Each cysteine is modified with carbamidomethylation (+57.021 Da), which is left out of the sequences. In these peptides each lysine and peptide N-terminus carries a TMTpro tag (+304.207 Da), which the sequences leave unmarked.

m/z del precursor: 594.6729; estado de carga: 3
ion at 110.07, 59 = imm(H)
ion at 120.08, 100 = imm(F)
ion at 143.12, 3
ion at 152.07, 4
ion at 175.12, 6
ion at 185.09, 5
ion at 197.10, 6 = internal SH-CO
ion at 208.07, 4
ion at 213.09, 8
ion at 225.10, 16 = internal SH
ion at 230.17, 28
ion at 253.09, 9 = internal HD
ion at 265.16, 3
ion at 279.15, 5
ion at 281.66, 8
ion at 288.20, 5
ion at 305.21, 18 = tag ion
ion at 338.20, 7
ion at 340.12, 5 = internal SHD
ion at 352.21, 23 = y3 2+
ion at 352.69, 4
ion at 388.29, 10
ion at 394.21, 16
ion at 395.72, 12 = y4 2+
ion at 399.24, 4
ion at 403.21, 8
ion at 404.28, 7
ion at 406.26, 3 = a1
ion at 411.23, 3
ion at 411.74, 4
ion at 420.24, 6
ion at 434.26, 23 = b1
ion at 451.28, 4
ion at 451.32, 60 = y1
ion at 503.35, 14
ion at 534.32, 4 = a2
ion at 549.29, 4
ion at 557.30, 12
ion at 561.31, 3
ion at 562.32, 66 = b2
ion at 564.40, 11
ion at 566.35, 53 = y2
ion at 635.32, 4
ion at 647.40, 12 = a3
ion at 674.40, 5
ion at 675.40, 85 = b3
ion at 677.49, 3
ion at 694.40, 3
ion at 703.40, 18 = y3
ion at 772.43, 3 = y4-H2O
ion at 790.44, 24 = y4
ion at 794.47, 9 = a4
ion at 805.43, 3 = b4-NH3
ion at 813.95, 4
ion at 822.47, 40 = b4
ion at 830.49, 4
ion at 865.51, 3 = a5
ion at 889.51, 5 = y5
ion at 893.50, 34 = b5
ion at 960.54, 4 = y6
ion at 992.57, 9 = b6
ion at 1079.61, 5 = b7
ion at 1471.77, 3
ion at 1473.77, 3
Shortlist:
* EQLFAVSHDK - 0.99
Elemental formula: C68[13C]14H130N16[15N]4O23 | Monoisotopic mass: 1780.9969 Da | Error: -0.0 ppm | Cleavages seen: 9 of 9 | Protein match: Presequence protease, mitochondrial (PITRM1, Q5JRX3) | Residues: 991-1000 | Species: Homo sapiens | Measured neutral mass: 1780.997 Da | Order taken from the database: none

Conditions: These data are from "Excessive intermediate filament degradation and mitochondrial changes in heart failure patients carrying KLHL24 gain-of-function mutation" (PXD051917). Organism(s): Homo sapiens. Digestion enzyme: trypsin. Tandem mass spectra were obtained on Orbitrap Exploris 480 by means of HCD fragmentation.